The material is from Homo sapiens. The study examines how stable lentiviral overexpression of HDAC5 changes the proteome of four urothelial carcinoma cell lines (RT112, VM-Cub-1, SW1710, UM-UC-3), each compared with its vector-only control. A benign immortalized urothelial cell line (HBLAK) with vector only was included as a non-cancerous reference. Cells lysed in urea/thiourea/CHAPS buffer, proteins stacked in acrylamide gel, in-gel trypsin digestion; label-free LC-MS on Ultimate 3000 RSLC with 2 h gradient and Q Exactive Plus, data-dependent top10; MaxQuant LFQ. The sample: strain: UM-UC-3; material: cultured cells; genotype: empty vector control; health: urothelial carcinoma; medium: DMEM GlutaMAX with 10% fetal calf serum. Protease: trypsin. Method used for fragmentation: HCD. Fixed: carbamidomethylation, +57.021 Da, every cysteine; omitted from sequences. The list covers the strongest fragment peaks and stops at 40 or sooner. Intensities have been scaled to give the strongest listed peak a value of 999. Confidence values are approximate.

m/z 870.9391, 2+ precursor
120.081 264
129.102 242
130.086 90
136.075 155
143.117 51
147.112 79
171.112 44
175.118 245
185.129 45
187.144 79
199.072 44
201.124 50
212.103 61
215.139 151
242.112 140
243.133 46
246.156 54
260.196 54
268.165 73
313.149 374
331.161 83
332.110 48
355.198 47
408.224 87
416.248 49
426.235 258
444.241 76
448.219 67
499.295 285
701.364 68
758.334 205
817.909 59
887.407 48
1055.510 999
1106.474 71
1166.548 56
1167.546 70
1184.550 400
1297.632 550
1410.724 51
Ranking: {"ASATIIEPAGESDNPLR": 0.99}
Chemical formula: C73H121N21O28
Calculated monoisotopic mass: 1739.8690 Da
Precursor error: -3.1 ppm
Cleavages seen: 8 of 16
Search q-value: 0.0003
Protein: Integrator complex subunit 4 (INTS4, Q96HW7)
Protein positions: 820-836
Protein's organism: Homo sapiens
Order not shown by the fragments: A1-T4, P8-A9, G10-E11, S12-D13, N14-L16
Explained peaks: 175.118 is y1+; 187.144 is internal TI-CO; 212.103 is b3-H2O+; 215.139 is internal TI; 243.133 is internal IE; 313.149 is b4-H2O+; 331.161 is b4+; 332.110 is internal ESD; 416.248 is a5+; 426.235 is b5-H2O+; 444.241 is b5+; 499.295 is y4+; 701.364 is y6+; 887.407 is y8+; 1055.510 is y10+; 1166.548 is y11-H2O+; 1167.546 is y11-NH3+; 1184.550 is y11+; 1297.632 is y12+; 1410.724 is y13+